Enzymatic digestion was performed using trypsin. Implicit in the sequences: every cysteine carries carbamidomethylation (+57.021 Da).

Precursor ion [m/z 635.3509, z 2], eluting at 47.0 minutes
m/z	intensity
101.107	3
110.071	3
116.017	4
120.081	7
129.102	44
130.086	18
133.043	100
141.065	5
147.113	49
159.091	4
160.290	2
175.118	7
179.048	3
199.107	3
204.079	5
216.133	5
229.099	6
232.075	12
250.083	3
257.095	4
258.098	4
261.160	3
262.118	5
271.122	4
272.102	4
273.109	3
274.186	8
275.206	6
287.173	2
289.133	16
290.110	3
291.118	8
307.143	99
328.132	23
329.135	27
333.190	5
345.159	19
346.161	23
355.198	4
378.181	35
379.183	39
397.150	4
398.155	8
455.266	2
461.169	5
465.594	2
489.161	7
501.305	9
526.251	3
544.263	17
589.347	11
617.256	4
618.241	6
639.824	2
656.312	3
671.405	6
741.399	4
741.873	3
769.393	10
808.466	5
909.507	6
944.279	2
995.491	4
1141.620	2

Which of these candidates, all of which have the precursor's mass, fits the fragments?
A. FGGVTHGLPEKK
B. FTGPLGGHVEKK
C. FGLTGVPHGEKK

Option A.

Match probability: 99%
Fragment assignments:
101.107: K immonium
110.071: H immonium
120.081: F immonium
129.102: y1-H2O+
130.086: y1-NH3+
147.113: y1+
262.118: b3+
275.206: y2+
455.266: y8++
501.305: y4+
656.312: b7+
671.405: y6+
741.399: a8+
769.393: b8+
808.466: y7+
909.507: y8+
995.491: b10+